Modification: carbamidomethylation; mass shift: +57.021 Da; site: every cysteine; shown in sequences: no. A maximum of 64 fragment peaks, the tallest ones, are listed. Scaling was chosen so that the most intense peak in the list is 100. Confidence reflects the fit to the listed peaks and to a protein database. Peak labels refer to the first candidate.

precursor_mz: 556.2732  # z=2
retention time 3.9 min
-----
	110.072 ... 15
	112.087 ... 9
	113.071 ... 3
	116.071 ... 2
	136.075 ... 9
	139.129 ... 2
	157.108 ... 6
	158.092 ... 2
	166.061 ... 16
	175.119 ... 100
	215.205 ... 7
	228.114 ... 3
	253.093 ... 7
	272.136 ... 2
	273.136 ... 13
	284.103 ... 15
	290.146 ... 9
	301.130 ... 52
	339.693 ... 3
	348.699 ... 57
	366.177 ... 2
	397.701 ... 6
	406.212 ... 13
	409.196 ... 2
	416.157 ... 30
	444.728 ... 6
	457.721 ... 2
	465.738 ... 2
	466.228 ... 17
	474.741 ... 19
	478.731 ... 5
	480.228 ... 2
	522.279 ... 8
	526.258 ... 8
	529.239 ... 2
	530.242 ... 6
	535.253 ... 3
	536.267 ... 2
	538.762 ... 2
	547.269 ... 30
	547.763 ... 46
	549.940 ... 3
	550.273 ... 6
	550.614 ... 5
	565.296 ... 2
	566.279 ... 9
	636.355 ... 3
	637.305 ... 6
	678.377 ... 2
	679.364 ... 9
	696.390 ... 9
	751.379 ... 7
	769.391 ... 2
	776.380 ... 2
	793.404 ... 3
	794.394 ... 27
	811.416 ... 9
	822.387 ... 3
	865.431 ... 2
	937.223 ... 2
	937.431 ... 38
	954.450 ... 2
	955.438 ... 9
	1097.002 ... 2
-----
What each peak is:
175.119 y_1
290.146 y_2
696.390 y_5
348.699 y_5^2
811.416 y_6
406.212 y_6^2
474.741 y_7^2
301.130 b_2
416.157 b_3
529.239 b_4
937.431 b_7
157.108 y_1-H2O
158.092 y_1-NH3
272.136 y_2-H2O
565.296 y_4-H2O
566.279 y_4-NH3
678.377 y_5-H2O
679.364 y_5-NH3
339.693 y_5-H2O^2
793.404 y_6-H2O
794.394 y_6-NH3
397.701 y_6-NH3^2
465.738 y_7-H2O^2
466.228 y_7-NH3^2
273.136 a_2
547.269 parent-H2O^2
547.763 parent-NH3^2
253.093 internal HD
366.177 internal HDI
409.196 internal HRD
522.279 internal DIHR
110.072 imm H
112.087 imm R-NH3
136.075 imm Y
Matches:
  YHDIHRDR - near certain
Theoretical neutral mass: 1110.5319 Da; Matched intensity: 81%; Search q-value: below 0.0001; Source protein: Pup--protein ligase (pafA, Q0RLT2); Protein positions: 357-364; Organism: Frankia alni; Neutral mass: 1110.532 Da

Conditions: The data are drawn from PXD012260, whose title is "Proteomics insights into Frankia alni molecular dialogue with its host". Sampled organism(s): Frankia alni ACN14a. Proteins briefly run into SDS-PAGE, excised as a single band, trypsin-digested; peptides analysed by nanoLC-MS/MS on a Q Exactive HF. Sample details: strain: ACN14a. The proteins underwent trypsin digestion.